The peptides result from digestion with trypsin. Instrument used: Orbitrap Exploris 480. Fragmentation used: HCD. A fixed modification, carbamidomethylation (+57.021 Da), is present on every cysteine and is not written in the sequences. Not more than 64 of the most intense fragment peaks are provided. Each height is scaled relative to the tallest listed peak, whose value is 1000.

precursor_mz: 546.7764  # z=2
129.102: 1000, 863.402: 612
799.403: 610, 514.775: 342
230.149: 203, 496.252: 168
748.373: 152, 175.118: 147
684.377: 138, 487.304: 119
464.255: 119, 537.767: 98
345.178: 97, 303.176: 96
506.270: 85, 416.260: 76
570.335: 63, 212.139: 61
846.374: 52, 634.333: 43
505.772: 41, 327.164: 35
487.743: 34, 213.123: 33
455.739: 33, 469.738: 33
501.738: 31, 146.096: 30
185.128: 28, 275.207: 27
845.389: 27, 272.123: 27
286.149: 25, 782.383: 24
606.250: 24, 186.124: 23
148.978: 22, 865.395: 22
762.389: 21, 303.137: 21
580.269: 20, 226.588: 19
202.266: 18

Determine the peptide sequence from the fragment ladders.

In neutral form, the 2+ precursor at m/z 546.7764 has a mass of 1091.538 Da.

Starting from water plus a proton (19.018), the y series reads from the C-terminus:
y1 175.118: +156.100 = R
y2 303.176: +128.058 = Q
y3 416.260: +113.084 = L/I
y4 487.304: +71.044 = A
y5 634.333: +147.029 = M(+15.99)
y6 748.373: +114.040 = N
y7 863.402: +115.029 = D
Last y ion to MH+: 229.14 = a gap (could be K + T, in either order)

b series, N-terminal end first, starting from the mass of a proton (1.007):
b2 230.149: +229.142 = a gap (could be K + T, in either order)
b3 345.178: +115.029 = D
b5 606.250: +261.072 = a gap (could be C(+57.02) + T, or M(+15.99) + N, in either order)

From these steps alone: {229.142}DNM[Oxidation]ALQR. Leu and Ile weigh the same, so both are written L.

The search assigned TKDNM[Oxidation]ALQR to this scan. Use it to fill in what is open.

229.142: TK, 229.143 by calculation
Calculated mass 1091.539 Da; observed 1091.538 Da.

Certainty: firm, 99%
Fragment matches: 175.12 is y1; 303.18 is y2; 416.26 is y3; 487.30 is y4; 634.33 is y5; 748.37 is y6; 863.40 is y7; 496.25 is y8^2; 230.15 is b2; 345.18 is b3; 606.25 is b5; 286.15 is y2-NH3; 570.34 is y5-CH4SO; 684.38 is y6-CH4SO; 799.40 is y7-CH4SO; 845.39 is y7-H2O; 846.37 is y7-NH3; 464.26 is y8-CH4SO^2; 487.74 is y8-NH3^2; 212.14 is b2-H2O; 213.12 is b2-NH3; 327.16 is b3-H2O; 514.78 is p-CH4SO^2; 537.77 is p-H2O^2; 185.13 is int(AL)